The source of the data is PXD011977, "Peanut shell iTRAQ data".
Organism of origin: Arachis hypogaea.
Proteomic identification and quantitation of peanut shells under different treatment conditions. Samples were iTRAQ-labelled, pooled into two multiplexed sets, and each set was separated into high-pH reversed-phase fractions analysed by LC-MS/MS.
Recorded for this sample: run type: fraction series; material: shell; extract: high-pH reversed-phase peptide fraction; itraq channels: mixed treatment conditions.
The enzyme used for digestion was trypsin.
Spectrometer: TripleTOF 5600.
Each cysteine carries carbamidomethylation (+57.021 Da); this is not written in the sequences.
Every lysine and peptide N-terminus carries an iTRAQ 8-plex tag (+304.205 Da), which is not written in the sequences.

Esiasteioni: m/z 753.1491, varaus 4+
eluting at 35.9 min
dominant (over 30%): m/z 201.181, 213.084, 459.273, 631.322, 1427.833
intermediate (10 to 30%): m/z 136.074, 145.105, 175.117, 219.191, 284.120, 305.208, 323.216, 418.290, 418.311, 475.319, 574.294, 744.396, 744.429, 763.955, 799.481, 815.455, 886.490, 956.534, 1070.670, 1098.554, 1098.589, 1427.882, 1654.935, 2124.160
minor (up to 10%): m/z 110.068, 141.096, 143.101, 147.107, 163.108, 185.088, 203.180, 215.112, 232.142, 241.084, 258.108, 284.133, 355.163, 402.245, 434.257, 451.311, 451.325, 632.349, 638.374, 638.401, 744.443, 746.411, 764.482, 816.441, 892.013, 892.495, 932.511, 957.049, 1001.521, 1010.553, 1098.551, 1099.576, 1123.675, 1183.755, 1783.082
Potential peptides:
- LGYKLEDVAGQEPDAALGN(+0.98)GGLGR - 0.99
PTMs: deamidation on N19 | Molecular formula: C117[13C]14H213N35[15N]2O43 | Mass error: -11.8 ppm | Share of listed intensity explained: 58% | Backbone bonds with an ion: 19 of 23
Peak labels:
y1+	175.117
y2+	232.142
y4+	402.245
y5+	459.273
y6+	574.294
y7+	631.322
y8+	744.396
y10+	886.490
y12+	1098.554
b1+	418.290
b2+	475.319
b3+	638.374
b4+	1070.670
b5+	1183.755
b7+	1427.833
b8++	763.955
b9++	799.481
b10+	1654.935
b11++	892.013
b12++	956.534
b14+	2124.160
y2-NH3+	215.112
int. PD	213.084
int. QE	258.108
int. QEP	355.163
immonium Y	136.074